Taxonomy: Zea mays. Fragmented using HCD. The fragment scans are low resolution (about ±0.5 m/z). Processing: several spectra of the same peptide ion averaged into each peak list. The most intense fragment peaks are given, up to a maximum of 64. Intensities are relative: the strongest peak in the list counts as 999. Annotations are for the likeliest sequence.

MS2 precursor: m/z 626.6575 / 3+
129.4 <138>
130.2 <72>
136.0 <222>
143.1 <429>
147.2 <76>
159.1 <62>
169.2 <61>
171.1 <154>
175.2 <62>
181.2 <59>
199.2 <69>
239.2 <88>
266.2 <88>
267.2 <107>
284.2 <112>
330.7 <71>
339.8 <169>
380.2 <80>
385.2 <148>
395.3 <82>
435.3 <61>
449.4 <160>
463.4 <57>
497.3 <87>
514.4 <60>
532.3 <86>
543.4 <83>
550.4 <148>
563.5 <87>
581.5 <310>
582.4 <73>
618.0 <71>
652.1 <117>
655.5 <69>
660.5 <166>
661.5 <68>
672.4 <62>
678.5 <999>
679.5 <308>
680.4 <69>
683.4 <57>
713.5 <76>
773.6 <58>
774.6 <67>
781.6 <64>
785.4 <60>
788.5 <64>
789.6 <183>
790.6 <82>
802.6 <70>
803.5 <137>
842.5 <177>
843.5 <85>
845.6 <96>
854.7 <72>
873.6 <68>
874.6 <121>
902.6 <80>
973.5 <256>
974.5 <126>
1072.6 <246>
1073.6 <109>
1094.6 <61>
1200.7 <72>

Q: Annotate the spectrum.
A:
* 147.2 = y1 +K
* 284.2 = y2 +H
* 385.2 = y3 +T
* 581.5 = y5 +PV
* 678.5 = y6 +P
* 339.8 = y6++
* 652.1 = y11++
* 854.7 = y14++ +EYL
* 171.1 = b2 +GL
* 463.4 = b4 +EY
* 713.5 = b6 +LH
* 842.5 = b7 +E
* 973.5 = b8 +M
* 1072.6 = b9 +V
* 1200.7 = b10 +Q
* 266.2 = y2-H2O
* 267.2 = y2-NH3
* 660.5 = y6-H2O
* 788.5 = y7-H2O
* 845.6 = y14-H2O++
* 143.1 = a2
* 582.4 = y5 isotope
* 679.5 = y6 isotope
* 843.5 = b7 isotope
* 974.5 = b8 isotope
* 1073.6 = b9 isotope

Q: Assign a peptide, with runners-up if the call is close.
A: GLEYLHEMVQPPVTHK
Probability: 99%
Close rivals: n/a

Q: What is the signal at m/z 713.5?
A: The annotation at m/z 713.5 is b6, which stands for the first 6 residues (GLEYLH), charge 1+.